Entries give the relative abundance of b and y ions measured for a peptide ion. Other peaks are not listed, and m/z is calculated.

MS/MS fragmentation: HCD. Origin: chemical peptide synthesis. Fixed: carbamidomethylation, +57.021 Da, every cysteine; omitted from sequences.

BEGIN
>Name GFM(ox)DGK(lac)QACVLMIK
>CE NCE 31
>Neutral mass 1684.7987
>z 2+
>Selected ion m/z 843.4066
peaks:
147.113 = 100 (y1+)
205.097 = 48 (b2+)
260.197 = 40 (y2+)
352.133 = 51 (b3+)
391.237 = 52 (y3+)
462.200 = 20 (b8++)
467.159 = 6 (b4+)
481.762 = 37 (y8++)
504.321 = 26 (y4+)
603.390 = 27 (y5+)
724.297 = 28 (b6+)
763.420 = 9 (y6+)
834.458 = 30 (y7+)
852.356 = 57 (b7+)
1219.654 = 8 (y10+)
END

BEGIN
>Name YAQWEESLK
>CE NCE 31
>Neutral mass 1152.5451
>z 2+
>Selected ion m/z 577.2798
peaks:
147.113 = 54 (y1+)
235.108 = 72 (b2+)
260.197 = 16 (y2+)
347.229 = 37 (y3+)
363.166 = 32 (b3+)
396.200 = 5 (y6++)
460.230 = 10 (y7++)
476.271 = 45 (y4+)
605.314 = 40 (y5+)
678.288 = 2 (b5+)
791.393 = 100 (y6+)
807.331 = 1 (b6+)
919.452 = 55 (y7+)
990.489 = 37 (y8+)
END

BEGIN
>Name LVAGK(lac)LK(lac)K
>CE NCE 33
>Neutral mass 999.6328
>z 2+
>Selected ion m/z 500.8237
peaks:
147.113 = 12 (y1+)
213.160 = 29 (b2+)
284.197 = 2 (b3+)
330.718 = 1 (y4++)
347.229 = 26 (y2+)
359.229 = 1 (y5++)
394.747 = 5 (y6++)
444.282 = 1 (y7++)
460.313 = 16 (y3+)
541.334 = 1 (b5+)
660.429 = 5 (y4+)
717.451 = 23 (y5+)
788.488 = 100 (y6+)
887.556 = 12 (y7+)
END

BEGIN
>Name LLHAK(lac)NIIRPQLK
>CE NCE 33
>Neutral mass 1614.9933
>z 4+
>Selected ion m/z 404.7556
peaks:
147.113 = 100 (y1+)
227.175 = 6 (b2+)
260.197 = 20 (y2+)
321.208 = 7 (y5++)
364.234 = 38 (b3+)
377.750 = 39 (y6++)
434.292 = 14 (y7++)
435.271 = 16 (b4+)
463.949 = 67 (y11+++)
485.308 = 19 (y4+)
491.314 = 10 (y8++)
591.372 = 13 (y9++)
626.890 = 49 (y10++)
635.388 = 12 (b5+)
641.409 = 37 (y5+)
678.909 = 7 (b11++)
695.420 = 15 (y11++)
749.430 = 15 (b6+)
754.493 = 55 (y6+)
867.577 = 21 (y7+)
981.620 = 61 (y8+)
END

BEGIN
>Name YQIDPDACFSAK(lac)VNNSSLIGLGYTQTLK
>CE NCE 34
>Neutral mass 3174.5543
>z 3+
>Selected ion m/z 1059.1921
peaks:
147.113 = 24 (y1+)
292.129 = 67 (b2+)
361.245 = 14 (y3+)
405.213 = 9 (b3+)
520.240 = 22 (b4+)
590.351 = 23 (y5+)
753.414 = 11 (y6+)
803.357 = 12 (b7+)
810.436 = 43 (y7+)
923.520 = 9 (y8+)
980.541 = 100 (y9+)
1093.625 = 36 (y10+)
1293.741 = 17 (y12+)
END